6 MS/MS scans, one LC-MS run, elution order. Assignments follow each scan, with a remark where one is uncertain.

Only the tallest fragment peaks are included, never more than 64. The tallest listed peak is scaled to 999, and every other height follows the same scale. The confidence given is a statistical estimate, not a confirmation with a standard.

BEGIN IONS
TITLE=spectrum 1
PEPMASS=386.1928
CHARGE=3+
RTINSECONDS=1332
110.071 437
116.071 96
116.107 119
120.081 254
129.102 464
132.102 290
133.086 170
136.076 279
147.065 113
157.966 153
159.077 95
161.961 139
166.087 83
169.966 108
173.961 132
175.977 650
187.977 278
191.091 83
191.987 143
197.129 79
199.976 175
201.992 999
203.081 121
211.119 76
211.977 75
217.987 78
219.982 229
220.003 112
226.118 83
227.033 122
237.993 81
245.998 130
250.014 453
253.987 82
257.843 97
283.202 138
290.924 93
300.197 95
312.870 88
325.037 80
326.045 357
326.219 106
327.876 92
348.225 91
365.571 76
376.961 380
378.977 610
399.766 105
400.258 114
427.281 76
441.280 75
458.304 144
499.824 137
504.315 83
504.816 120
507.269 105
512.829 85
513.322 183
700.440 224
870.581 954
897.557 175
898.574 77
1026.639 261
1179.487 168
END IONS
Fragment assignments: none made
Likeliest peptide: none found

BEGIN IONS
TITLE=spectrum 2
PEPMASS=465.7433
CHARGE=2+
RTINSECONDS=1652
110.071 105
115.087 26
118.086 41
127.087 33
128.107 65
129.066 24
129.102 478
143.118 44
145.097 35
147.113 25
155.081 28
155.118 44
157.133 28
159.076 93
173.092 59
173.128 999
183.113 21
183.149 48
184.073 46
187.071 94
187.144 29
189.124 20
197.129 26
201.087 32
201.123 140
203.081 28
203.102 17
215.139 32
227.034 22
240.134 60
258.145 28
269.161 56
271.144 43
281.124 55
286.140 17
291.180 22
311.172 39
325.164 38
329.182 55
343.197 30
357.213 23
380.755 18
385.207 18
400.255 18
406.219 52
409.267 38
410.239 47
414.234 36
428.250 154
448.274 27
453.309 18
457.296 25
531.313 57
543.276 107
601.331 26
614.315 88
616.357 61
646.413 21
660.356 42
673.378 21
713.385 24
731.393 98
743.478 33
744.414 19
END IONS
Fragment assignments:
- y2 +HL, 269.161
- y3 +H, 406.219
- y5 +PI, 616.357
- y6 +G, 673.378
- y7 +A, 744.414
- b2 +GE, 187.071
- a2, 159.076
- immonium H, 110.071
Likeliest peptide: GEAGPIHHL
How sure: 0.75
Not ruled out: none in contention

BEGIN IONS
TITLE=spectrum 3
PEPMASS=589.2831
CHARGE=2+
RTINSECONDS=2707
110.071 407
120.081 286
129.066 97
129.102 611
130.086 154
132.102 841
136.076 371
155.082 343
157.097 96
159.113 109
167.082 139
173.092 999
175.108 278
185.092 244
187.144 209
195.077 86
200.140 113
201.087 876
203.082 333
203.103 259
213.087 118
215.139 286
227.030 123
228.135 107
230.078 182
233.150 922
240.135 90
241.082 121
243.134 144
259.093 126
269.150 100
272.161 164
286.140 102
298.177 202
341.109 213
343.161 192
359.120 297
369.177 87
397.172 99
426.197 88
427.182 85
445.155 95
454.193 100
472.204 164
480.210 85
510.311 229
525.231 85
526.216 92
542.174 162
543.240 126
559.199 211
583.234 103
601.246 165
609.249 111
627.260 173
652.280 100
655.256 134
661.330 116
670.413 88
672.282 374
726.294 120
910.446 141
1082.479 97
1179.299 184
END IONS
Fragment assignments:
- y1 +L, 132.102
- y2 +T, 233.150
- b2 +AE, 201.087
- b4 +ED, 445.155
- b5 +N, 559.199
- b6 +L, 672.282
- y2-H2O, 215.139
- b5-NH3, 542.174
- b6-NH3, 655.256
- b7-NH3, 726.294
- a2, 173.092
- int(EDN-H2O), 341.109
- int(DNL), 343.161
- int(EDN), 359.120
- int(EDNL), 472.204
Likeliest peptide: AEEDNLATTTL
How sure: 0.98
Not ruled out: none in contention
Calculated mass: 1176.5510 Da | Order not fixed by the main ion series: A1-E2, E3-D4, A7-T9

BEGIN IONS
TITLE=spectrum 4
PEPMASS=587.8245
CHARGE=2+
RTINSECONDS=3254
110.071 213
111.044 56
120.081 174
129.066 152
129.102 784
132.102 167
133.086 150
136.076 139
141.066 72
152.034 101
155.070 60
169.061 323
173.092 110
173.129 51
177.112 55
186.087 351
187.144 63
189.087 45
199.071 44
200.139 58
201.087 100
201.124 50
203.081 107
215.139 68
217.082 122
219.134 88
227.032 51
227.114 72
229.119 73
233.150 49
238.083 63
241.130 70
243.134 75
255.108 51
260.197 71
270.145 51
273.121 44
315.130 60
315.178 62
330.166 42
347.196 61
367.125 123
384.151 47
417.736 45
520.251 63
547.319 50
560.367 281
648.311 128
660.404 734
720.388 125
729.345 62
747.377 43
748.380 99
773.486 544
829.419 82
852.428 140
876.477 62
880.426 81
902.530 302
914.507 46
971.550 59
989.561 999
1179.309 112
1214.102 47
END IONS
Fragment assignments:
- y1 +L, 132.102
- y2 +T, 233.150
- y6, 660.404
- y7 +L, 773.486
- y8 +E, 902.530
- y9 +S, 989.561
- b2 +GQ, 186.087
- b3 +S, 273.121
- b8, 829.419
- y2-H2O, 215.139
- y9-H2O, 971.550
- b2-NH3, 169.061
- b3-H2O, 255.108
- b4-H2O, 384.151
- int(SE-CO), 189.087
- int(SE-H2O), 199.071
- int(SE), 217.082
- int(EL), 243.134
- int(ASR), 315.178
- int(SEL), 330.166
Likeliest peptide: GQSELASRLTL
How sure: 0.99
Not ruled out: none in contention
Calculated mass: 1173.6354 Da | Order not fixed by the main ion series: G1-Q2, A6-R8

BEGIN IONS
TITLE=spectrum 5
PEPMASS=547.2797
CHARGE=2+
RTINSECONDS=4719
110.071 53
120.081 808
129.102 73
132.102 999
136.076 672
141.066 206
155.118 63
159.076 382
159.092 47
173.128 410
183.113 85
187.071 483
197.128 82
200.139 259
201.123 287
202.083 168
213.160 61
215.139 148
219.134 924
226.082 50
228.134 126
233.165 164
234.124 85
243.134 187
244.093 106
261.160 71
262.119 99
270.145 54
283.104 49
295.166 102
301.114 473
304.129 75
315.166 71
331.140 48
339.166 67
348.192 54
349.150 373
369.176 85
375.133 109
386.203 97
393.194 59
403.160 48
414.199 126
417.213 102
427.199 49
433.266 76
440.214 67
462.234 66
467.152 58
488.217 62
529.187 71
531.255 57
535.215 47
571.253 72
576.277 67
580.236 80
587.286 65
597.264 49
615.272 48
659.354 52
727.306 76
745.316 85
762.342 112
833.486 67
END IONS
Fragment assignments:
- y1 +L, 132.102
- y2 +S, 219.134
- b2 +GE, 187.071
- b3 +N, 301.114
- b4 +I, 414.199
- b6 +SN, 615.272
- b7 +F, 762.342
- y2-H2O, 201.123
- b3-H2O, 283.104
- b6-H2O, 597.264
- b7-NH3, 745.316
- a2, 159.076
- a4, 386.203
- int(NI-CO), 200.139
- int(SN), 202.083
- int(EN-H2O), 226.082
- int(NI), 228.134
- int(FL-CO), 233.165
- int(NF-CO), 234.124
- int(EN), 244.093
- int(FL), 261.160
- int(NF), 262.119
- int(NIS), 315.166
- int(SNF-H2O), 331.140
- int(FLS), 348.192
- int(SNF), 349.150
- int(ISNF), 462.234
- immonium F, 120.081
Likeliest peptide: GENISNFLSL
How sure: 0.98
Not ruled out: none in contention
Calculated mass: 1092.5451 Da | Order not fixed by the main ion series: G1-E2, S5-N6

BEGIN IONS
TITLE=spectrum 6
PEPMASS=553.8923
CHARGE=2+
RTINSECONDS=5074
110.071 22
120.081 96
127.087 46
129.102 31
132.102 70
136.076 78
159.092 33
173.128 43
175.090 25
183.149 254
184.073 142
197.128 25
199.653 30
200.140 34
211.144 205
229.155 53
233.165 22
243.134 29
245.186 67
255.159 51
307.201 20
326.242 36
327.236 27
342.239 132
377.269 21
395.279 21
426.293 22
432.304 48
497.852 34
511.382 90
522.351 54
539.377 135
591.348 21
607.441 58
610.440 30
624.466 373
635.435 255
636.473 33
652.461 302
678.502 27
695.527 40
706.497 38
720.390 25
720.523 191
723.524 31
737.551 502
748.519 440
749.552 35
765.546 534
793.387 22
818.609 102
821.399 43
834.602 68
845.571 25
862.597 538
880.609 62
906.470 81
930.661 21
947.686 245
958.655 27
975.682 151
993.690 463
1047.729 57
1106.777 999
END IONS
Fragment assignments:
- y1 +L, 132.102
- y2 +L, 245.186
- y3 +P, 342.239
- b3 +RRL, 426.293
- b4 +L, 539.377
- b5 +L, 652.461
- b6 +L, 765.546
- b7 +P, 862.597
- b8 +L, 975.682
- b4-NH3, 522.351
- b5-NH3, 635.435
- b6-NH3, 748.519
- b7-NH3, 845.571
- b8-NH3, 958.655
- a4, 511.382
- a5, 624.466
- a6, 737.551
- a7, 834.602
- a8, 947.686
- precursor, 1106.777
Likeliest peptide: RRLLLLPLL
How sure: 0.95
Not ruled out: none in contention
Calculated mass: 1105.7699 Da | Order not fixed by the main ion series: R1-L3

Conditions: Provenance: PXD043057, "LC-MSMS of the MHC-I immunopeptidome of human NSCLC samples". The sample was prepared from Homo sapiens. Frozen tumor tissue homogenized in CHAPS lysis buffer; MHC I complexes immunoprecipitated with W6/32 antibody beads, acid-eluted, peptides desalted on C18 stage tips; label-free nanoLC-MS/MS (C18, positive mode) on Q Exactive HF or Orbitrap Exploris 480. The experiment did not involve protease digestion of the sample.